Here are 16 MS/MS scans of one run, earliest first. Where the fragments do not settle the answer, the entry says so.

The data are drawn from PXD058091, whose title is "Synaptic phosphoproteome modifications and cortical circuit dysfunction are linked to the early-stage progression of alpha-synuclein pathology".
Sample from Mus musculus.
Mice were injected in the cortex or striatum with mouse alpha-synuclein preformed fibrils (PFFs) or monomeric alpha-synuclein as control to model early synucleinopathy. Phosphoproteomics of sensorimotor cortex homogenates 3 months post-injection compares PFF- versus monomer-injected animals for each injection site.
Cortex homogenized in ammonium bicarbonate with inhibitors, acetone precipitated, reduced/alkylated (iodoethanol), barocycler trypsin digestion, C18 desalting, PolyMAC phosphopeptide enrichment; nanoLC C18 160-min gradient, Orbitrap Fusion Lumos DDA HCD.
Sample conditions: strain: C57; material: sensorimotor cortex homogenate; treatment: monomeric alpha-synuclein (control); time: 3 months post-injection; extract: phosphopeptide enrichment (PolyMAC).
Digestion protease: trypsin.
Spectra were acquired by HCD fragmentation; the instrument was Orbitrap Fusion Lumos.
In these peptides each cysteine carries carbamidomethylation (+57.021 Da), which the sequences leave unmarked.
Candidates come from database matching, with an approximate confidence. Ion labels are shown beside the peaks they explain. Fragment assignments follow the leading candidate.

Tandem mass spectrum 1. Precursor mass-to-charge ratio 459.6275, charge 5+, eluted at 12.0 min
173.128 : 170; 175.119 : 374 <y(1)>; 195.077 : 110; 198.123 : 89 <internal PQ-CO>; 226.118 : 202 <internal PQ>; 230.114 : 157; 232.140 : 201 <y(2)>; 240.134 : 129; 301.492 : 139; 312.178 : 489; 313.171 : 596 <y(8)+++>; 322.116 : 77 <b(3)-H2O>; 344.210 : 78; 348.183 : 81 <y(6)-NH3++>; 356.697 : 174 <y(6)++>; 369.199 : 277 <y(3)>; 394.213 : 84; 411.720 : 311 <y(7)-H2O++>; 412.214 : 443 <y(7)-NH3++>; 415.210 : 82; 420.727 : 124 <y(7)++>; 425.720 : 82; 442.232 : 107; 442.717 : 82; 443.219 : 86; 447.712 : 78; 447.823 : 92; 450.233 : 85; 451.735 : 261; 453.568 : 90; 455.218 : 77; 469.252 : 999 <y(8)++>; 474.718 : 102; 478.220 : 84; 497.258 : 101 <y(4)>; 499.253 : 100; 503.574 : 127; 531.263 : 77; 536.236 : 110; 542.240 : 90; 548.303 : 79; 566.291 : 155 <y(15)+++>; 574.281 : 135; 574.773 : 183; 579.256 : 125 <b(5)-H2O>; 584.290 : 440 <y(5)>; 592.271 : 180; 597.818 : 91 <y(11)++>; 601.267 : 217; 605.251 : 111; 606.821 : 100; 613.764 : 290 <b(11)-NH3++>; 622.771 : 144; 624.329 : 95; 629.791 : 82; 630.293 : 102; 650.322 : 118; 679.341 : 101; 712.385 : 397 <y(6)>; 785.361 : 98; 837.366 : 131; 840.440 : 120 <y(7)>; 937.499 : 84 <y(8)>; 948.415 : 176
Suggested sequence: DSHTRTTHYGSLPQKSQHGR with an M+1 precursor
Confidence: good, 90%

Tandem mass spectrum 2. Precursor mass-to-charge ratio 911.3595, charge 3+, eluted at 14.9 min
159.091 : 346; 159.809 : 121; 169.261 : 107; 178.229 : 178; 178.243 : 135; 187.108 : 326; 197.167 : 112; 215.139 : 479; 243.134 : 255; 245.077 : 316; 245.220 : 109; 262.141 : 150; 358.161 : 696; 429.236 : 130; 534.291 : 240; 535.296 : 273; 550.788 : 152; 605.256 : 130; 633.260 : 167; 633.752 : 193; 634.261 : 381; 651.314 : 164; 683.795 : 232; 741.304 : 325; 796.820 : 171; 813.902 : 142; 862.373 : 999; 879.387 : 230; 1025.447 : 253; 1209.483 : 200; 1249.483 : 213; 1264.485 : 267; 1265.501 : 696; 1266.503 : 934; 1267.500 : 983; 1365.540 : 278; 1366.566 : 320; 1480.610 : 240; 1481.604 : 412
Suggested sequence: no peptide assigned

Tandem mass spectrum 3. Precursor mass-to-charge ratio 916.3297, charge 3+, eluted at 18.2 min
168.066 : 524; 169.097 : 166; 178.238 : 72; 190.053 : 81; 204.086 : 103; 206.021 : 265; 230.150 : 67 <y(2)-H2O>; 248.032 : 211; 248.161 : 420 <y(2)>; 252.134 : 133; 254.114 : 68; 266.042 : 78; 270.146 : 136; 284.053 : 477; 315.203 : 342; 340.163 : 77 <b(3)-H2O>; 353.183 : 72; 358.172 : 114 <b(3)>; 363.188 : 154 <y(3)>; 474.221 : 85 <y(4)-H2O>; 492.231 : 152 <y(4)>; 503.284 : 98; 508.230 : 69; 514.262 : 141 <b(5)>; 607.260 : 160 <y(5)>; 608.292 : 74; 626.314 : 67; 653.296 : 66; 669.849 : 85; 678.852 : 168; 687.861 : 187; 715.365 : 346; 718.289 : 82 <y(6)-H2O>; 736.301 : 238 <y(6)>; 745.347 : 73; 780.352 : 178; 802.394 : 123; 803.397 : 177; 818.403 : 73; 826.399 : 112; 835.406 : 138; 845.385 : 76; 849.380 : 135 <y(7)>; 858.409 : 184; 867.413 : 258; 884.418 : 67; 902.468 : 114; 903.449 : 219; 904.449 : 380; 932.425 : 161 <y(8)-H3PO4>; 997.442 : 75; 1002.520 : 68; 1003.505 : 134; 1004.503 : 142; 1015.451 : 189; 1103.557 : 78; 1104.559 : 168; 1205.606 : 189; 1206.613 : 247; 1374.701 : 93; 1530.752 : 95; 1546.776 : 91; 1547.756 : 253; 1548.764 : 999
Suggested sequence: KNDGVKESS[Phospho]ES[Phospho]T[Phospho]NTT[Phospho]IEDEDTK
Confidence: speculative, 15%
Lower-ranked matches: KNDGVKES[Phospho]SES[Phospho]T[Phospho]NTT[Phospho]IEDEDTK - speculative, 10%; KNDGVKES[Phospho]S[Phospho]EST[Phospho]NTT[Phospho]IEDEDTK - speculative, 10%; KNDGVKES[Phospho]S[Phospho]ES[Phospho]TNTT[Phospho]IEDEDTK - speculative, 5%
The peaks do not settle the modification site.

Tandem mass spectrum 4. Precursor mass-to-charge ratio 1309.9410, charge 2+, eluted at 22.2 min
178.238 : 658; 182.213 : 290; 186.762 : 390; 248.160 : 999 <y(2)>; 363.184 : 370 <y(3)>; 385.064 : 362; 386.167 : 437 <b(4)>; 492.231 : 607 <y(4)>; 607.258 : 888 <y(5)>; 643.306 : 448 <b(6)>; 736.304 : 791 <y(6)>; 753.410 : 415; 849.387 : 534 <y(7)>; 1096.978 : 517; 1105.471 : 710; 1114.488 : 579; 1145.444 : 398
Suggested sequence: NDGVKES[Phospho]S[Phospho]ES[Phospho]T[Phospho]NTTIEDEDTK
Confidence: speculative, 25%
Lower-ranked matches: NDGVKES[Phospho]S[Phospho]ES[Phospho]TNT[Phospho]TIEDEDTK - speculative, 10%; NDGVKES[Phospho]S[Phospho]ES[Phospho]TNTT[Phospho]IEDEDTK - speculative, 10%; NDGVKESS[Phospho]ES[Phospho]T[Phospho]NT[Phospho]TIEDEDTK - speculative, 5%
The peaks do not settle the modification site.

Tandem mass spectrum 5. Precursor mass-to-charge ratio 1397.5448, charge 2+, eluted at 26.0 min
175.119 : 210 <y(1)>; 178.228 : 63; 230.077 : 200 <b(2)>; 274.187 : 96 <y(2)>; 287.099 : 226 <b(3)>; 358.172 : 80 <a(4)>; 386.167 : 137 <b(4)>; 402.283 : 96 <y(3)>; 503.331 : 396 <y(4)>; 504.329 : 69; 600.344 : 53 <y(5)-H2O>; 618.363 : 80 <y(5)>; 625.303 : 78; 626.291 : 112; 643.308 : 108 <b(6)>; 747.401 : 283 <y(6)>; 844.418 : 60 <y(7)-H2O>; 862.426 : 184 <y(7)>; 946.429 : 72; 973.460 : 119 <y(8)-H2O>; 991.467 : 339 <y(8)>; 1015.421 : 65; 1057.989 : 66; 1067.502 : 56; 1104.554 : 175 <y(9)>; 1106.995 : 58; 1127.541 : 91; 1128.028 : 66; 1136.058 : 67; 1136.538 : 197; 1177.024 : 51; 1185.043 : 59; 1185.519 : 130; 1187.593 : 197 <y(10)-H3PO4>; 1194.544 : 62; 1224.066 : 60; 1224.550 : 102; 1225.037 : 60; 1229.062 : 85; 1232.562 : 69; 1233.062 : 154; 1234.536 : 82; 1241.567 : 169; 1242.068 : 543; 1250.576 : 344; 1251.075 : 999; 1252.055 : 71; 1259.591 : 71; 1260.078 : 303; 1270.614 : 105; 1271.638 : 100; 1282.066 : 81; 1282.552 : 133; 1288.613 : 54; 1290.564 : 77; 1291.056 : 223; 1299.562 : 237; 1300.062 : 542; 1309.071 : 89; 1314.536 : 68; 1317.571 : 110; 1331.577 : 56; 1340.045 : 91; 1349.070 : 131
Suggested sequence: NDGVKESSES[Phospho]T[Phospho]NTT[Phospho]IEDEDTKVR
Confidence: speculative, 15%
Lower-ranked matches: NDGVKESSES[Phospho]TNT[Phospho]T[Phospho]IEDEDTKVR - speculative, 10%; NDGVKES[Phospho]SEST[Phospho]NTT[Phospho]IEDEDTKVR - speculative, 10%; NDGVKESS[Phospho]EST[Phospho]NTT[Phospho]IEDEDTKVR - speculative, 10%
The peaks do not settle the modification site.

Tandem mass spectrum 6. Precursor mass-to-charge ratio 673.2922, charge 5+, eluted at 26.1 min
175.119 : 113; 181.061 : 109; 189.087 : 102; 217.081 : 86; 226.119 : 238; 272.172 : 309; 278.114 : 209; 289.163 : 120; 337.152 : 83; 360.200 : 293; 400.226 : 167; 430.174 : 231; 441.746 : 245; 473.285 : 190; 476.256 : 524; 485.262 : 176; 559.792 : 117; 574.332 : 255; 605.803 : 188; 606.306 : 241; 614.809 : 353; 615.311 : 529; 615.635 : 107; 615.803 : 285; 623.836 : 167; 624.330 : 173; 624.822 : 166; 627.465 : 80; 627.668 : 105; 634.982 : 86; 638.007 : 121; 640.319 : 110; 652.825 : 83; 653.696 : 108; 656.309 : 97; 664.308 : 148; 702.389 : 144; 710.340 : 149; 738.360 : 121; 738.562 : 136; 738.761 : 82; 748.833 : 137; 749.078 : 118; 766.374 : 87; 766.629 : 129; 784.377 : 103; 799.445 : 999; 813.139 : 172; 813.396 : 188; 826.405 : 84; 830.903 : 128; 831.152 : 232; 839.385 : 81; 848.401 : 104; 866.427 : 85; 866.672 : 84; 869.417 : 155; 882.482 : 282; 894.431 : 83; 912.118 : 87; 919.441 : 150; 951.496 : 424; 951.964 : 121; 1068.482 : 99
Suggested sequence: unknown

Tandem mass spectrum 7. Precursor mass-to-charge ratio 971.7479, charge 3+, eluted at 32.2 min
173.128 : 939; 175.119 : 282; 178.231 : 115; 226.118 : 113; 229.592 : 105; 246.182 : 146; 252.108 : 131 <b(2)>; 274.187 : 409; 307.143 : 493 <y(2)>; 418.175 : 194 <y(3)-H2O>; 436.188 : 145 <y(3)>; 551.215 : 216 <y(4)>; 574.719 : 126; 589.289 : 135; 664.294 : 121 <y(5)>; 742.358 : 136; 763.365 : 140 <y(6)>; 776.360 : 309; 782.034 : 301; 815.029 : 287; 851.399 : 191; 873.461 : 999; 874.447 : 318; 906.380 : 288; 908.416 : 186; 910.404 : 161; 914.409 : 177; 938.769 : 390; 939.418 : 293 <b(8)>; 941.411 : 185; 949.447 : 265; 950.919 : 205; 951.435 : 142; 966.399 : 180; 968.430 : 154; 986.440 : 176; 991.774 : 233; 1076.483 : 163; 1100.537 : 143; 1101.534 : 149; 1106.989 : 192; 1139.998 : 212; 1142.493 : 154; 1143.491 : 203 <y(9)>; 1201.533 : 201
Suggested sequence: NHRESNSNQCVYAAHNS[Phospho]VVIDECK with an M+2 precursor
Confidence: tentative, 45%
Lower-ranked matches: NHRESNSNQCVYAAHN[Deamidated]S[Phospho]VVIDECK with an M+1 precursor - speculative, 10%; NHRESNSN[Deamidated]QCVYAAHNS[Phospho]VVIDECK with an M+1 precursor - speculative, 5%; NHRESN[Deamidated]SNQCVYAAHNS[Phospho]VVIDECK with an M+1 precursor - speculative, 5%
Either deamidation, or the instrument picked a heavier isotope.

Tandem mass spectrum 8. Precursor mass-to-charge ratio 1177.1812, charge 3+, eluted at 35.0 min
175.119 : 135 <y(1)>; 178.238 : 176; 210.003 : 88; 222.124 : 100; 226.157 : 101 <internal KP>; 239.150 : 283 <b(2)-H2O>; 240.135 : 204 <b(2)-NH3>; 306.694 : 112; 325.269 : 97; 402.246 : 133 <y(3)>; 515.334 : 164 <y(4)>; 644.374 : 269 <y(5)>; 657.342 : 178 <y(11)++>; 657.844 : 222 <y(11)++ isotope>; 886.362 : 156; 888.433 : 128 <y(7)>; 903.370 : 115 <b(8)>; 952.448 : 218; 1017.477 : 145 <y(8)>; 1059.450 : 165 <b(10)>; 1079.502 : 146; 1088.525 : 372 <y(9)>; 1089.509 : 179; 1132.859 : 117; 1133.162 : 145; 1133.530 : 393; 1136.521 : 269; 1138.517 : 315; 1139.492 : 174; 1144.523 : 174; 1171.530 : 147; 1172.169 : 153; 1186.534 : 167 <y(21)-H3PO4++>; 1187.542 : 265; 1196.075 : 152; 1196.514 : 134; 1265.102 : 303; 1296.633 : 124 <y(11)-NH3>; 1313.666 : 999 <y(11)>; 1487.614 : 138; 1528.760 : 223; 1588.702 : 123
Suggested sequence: QKSDAEEDGVTGS[Phospho]QDEEDSKPKAEEDEILNR with an M+1 precursor
Confidence: speculative, 35%
Lower-ranked matches: QKSDAEEDGVTGSQDEEDS[Phospho]KPKAEEDEILNR with an M+1 precursor - speculative, 25%; QKSDAEEDGVT[Phospho]GSQDEEDSKPKAEEDEILNR with an M+1 precursor - speculative, 25%
The peaks do not settle the modification site.

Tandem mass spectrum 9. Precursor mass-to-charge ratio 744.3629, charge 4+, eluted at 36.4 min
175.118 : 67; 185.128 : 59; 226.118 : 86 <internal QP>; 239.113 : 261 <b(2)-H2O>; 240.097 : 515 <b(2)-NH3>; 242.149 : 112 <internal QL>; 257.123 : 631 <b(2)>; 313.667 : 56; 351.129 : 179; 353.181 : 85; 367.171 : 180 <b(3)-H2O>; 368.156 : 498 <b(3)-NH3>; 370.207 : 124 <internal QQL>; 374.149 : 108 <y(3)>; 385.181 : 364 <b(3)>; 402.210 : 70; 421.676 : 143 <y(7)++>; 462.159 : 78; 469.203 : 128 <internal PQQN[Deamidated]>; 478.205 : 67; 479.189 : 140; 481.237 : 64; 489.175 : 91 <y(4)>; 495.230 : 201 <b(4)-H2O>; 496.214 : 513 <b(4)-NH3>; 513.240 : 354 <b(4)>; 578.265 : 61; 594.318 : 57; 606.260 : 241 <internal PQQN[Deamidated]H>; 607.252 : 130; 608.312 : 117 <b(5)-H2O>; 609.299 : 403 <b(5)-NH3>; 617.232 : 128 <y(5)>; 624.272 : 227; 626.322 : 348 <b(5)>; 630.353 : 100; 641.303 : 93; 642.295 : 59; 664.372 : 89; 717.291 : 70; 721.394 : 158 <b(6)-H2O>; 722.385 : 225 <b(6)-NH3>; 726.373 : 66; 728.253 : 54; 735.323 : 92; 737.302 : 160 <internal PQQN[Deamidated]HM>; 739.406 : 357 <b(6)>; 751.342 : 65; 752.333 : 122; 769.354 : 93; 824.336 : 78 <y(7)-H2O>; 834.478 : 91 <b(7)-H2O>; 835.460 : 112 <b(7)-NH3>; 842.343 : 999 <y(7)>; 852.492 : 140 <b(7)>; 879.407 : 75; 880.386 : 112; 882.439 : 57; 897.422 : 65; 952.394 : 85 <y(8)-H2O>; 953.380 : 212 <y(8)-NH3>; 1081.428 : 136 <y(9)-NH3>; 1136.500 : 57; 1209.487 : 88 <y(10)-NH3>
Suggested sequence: QQQQLLIQQQQQQQQQQPQQN[Deamidated]HMS
Confidence: good, 85%

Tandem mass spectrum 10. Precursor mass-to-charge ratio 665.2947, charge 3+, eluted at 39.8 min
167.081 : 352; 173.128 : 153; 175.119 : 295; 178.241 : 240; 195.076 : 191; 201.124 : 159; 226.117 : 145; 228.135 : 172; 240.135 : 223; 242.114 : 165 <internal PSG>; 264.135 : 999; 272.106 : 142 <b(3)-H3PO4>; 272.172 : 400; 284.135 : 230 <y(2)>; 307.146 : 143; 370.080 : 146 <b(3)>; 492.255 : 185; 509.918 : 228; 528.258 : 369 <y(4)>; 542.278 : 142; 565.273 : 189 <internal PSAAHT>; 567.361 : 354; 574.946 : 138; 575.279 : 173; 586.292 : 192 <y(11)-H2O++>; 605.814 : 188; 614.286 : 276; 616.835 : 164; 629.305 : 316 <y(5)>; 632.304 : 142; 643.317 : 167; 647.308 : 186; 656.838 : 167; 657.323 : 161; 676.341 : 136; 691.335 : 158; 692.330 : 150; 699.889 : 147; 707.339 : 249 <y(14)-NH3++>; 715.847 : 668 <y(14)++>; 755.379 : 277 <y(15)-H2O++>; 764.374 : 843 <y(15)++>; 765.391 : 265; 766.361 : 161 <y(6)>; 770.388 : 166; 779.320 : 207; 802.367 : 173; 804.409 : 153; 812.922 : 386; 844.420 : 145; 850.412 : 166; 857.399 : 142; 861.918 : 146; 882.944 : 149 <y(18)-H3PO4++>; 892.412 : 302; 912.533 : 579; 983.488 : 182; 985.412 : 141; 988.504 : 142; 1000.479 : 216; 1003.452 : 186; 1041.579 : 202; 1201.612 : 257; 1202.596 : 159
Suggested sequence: MAS[Phospho]PPPSGPPSAAHTPFHQ
Confidence: good, 90%

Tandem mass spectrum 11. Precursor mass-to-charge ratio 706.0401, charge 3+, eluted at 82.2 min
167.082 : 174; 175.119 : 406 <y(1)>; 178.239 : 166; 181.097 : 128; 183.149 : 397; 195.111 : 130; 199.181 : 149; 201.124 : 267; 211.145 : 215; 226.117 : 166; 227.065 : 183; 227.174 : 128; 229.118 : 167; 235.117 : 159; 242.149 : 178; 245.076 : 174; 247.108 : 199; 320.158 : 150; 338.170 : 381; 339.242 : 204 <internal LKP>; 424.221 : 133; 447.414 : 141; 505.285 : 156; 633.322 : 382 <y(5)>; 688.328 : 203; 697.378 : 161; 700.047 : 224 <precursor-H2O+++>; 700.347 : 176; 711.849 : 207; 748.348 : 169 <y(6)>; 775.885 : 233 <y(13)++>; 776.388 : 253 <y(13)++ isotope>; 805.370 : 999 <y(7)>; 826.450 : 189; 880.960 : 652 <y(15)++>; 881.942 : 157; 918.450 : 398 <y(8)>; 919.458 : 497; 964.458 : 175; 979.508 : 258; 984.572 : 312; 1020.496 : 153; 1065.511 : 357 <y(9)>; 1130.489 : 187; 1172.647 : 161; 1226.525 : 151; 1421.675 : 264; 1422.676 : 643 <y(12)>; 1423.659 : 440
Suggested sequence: NLKPIKPMQ[Deamidated]FLGDEETVR
Confidence: tentative, 55%
Lower-ranked matches: N[Deamidated]LKPIKPMQFLGDEETVR - tentative, 40%
The peaks do not settle the modification site.

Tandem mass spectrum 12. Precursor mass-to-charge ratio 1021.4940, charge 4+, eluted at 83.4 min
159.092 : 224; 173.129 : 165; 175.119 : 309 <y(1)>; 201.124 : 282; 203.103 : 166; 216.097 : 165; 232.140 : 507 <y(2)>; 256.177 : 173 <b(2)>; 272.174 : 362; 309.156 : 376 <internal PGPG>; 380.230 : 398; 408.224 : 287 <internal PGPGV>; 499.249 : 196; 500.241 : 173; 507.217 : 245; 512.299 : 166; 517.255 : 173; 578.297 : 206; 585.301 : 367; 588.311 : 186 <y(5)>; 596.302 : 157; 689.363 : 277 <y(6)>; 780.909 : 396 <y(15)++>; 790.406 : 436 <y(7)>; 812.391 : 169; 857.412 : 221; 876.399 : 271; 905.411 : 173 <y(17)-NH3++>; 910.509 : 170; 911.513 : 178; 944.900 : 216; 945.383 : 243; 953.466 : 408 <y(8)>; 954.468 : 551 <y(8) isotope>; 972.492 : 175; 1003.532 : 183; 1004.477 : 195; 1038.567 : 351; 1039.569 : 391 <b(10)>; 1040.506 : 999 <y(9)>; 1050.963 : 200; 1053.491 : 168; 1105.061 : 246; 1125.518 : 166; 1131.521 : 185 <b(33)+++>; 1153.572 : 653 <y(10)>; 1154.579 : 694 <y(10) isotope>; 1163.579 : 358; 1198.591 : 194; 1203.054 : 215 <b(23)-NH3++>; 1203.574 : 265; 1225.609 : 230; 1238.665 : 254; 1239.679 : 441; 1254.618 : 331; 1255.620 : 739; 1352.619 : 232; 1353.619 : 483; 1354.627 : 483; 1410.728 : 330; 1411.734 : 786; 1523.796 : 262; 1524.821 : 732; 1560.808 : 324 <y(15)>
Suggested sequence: RVSRSLDGAPIGVVDQS[Phospho]PPGEGS[Phospho]VPGPGVISYTTIQDGR with an M+2 precursor
Confidence: speculative, 30%
Lower-ranked matches: RVS[Phospho]RS[Phospho]LDGAPIGVVDQSPPGEGSVPGPGVISYTTIQDGR with an M+2 precursor - speculative, 25%; RVSRS[Phospho]LDGAPIGVVDQS[Phospho]PPGEGSVPGPGVISYTTIQDGR with an M+2 precursor - speculative, 15%; RVS[Phospho]RSLDGAPIGVVDQS[Phospho]PPGEGSVPGPGVISYTTIQDGR with an M+2 precursor - speculative, 15%
The peaks do not settle the modification site.

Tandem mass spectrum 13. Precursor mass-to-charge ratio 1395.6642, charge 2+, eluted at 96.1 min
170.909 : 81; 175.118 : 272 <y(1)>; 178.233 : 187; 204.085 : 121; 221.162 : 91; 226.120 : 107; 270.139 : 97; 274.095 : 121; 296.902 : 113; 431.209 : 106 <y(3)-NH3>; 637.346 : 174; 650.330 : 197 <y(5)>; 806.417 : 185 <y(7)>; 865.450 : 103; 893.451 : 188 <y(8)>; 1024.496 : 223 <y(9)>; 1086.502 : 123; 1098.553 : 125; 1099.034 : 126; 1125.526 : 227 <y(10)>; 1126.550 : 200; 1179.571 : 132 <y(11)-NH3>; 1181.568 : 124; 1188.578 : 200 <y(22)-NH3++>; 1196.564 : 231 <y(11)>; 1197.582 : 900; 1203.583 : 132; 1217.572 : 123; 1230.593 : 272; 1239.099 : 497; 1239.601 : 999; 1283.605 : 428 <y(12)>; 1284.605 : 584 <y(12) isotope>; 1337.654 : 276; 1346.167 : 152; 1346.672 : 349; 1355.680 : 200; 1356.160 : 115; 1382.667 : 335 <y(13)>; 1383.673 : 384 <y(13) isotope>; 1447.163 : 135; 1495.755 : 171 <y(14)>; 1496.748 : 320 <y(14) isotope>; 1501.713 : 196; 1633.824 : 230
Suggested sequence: LTT[Phospho]PTYGDLNHLVSATMSGVTTCLR with an M+2 precursor
Confidence: tentative, 45%
Lower-ranked matches: LT[Phospho]TPTYGDLNHLVSATMSGVTTCLR with an M+2 precursor - speculative, 25%; LTTPT[Phospho]YGDLNHLVSATMSGVTTCLR with an M+2 precursor - speculative, 15%
The peaks do not settle the modification site.

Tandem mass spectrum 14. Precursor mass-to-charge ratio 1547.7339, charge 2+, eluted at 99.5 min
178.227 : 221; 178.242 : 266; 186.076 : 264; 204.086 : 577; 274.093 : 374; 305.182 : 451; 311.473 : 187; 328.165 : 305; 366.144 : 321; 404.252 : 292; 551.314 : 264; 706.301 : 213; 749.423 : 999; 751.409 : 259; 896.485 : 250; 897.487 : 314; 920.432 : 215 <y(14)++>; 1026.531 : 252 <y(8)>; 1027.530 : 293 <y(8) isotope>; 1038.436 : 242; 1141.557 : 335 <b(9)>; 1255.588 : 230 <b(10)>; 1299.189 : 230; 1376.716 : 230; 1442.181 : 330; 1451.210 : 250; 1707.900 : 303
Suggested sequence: DGPLFRY[Phospho]VLNFLRTS[Phospho]ELT[Phospho]LPLDFK
Confidence: speculative, 15%
Lower-ranked matches: DGPLFRY[Phospho]VLNFLRT[Phospho]SELT[Phospho]LPLDFK - speculative, 10%; DGPLFRY[Phospho]VLNFLRT[Phospho]S[Phospho]ELTLPLDFK - speculative, 10%
The peaks do not settle the modification site.

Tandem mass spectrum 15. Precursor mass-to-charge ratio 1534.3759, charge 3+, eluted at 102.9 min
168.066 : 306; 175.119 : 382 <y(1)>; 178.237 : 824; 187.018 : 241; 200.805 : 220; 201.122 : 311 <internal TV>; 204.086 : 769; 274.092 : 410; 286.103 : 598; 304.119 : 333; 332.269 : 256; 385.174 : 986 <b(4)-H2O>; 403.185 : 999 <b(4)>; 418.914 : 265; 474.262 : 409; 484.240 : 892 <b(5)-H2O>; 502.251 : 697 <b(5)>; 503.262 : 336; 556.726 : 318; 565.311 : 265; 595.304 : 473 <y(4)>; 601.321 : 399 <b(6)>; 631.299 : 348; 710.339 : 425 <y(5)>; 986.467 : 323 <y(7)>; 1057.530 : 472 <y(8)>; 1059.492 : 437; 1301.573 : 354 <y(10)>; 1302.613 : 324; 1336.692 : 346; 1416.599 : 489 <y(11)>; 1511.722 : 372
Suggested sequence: VSDTVVEPY[Phospho]NATLSVHQLVENTDETYSIDN[Deamidated]EALYDICFR
Confidence: fair, 65%
Lower-ranked matches: VSDTVVEPYNATLSVHQLVENTDETYS[Phospho]IDNEALYDICFR with an M+1 precursor - speculative, 5%

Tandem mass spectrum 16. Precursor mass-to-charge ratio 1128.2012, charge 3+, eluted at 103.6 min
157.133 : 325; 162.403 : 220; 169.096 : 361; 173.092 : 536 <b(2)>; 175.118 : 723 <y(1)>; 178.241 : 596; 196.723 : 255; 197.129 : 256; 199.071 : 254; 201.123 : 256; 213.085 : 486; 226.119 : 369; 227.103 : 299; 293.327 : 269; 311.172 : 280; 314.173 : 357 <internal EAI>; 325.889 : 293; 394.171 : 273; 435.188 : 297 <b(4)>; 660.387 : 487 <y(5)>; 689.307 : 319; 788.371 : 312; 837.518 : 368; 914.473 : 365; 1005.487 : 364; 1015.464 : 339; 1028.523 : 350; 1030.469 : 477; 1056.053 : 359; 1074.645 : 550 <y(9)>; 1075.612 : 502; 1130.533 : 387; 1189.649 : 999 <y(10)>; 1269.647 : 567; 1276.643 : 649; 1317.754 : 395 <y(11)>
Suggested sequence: TAFDEAIAELDT[Phospho]LSEESYKDSTLIMQLLR
Confidence: tentative, 60%
Lower-ranked matches: TAFDDAIAELDT[Phospho]LNEDSYKDSTLIMQLLR with an M+1 precursor - speculative, 15%; TAFDDAIAELDTLNEDS[Phospho]YKDSTLIMQLLR with an M+1 precursor - speculative, 10%